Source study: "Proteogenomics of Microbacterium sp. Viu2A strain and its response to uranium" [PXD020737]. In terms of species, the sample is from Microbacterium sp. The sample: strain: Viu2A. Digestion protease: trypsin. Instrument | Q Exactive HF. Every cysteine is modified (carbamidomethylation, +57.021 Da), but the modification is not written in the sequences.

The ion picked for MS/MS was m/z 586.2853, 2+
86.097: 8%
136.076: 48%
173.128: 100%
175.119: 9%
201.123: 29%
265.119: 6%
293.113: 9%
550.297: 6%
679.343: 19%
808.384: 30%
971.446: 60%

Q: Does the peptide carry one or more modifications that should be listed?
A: Negative.

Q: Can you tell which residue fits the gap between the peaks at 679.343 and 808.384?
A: The residue matching the gap of 129.041 is glutamate (E), residue mass 129.043.

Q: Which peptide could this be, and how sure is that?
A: {"SIYEEFVER": "99%"}

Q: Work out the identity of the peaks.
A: 86.10 immonium L/I; 136.08 immonium Y; 173.13 a2; 175.12 y1; 201.12 b2; 265.12 int YE-CO; 293.11 int YE; 550.30 y4; 679.34 y5; 808.38 y6; 971.45 y7

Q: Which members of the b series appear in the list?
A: b2.

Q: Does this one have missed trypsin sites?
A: None.

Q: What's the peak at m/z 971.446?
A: m/z 971.446 corresponds to y7, i.e. the last 7 residues (YEEFVER), charge 1+.

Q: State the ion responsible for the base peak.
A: m/z 173.128 is identified as a2, representing the first 2 residues (SI), charge 1+, minus CO.